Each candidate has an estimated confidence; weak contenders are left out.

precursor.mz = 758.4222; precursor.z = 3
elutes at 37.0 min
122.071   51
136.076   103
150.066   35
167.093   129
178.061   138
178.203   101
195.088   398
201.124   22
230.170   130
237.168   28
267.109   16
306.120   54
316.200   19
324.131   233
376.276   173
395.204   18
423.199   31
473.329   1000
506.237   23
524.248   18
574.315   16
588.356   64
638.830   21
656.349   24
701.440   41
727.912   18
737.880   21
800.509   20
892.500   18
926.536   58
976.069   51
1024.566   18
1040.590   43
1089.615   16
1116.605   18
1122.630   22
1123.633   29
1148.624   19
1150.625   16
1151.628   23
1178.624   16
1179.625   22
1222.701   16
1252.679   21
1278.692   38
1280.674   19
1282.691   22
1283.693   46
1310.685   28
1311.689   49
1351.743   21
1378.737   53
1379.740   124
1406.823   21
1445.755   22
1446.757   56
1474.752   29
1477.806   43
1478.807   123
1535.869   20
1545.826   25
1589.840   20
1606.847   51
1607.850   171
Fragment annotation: 473.329 y2 | 195.088 b2 | 324.131 b3 | 376.276 y1 | 230.170 tag ion | 167.093 a2 | 136.076 immonium Y | 588.356 y3 | 306.120 b3-H2O | 701.440 y4 | 423.199 b4 | 237.168 y2++ | 1310.685 b12 | 506.237 b5-H2O | 1282.691 a12 | 201.124 internal-VT | 800.509 y5 | 892.500 b8 | 524.248 b5 | 395.204 a4 | 267.109 internal-HE | 574.315 b11++
Putative peptide: GHEVTVLRPSAYYVLDPK[+229.1629] [99%]
Mods: a TMT 6/10/11-plex tag on K18
Calculated mass: 2272.2419 Da
Precursor mass error: +1.3 ppm
Explained intensity: 60%
Cleavages seen: 12 of 17
Measured neutral mass: 2272.245 Da
Stretches of unproven order: G1-H2, V6-R8, P9-A11

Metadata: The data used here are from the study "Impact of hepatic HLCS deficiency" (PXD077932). The material is from Mus musculus. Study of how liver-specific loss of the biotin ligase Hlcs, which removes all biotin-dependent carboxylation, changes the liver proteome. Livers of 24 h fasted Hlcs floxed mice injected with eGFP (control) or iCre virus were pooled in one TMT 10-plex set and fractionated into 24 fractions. The sample: run type: fraction series; material: liver; genotype: Hlcs floxed; time: 24 h fasted; tmt mix: eGFP-injected control and iCre-injected Hlcs liver knockout; fraction: 1. The sample was digested using trypsin. Instrument: Orbitrap Fusion Lumos, HCD.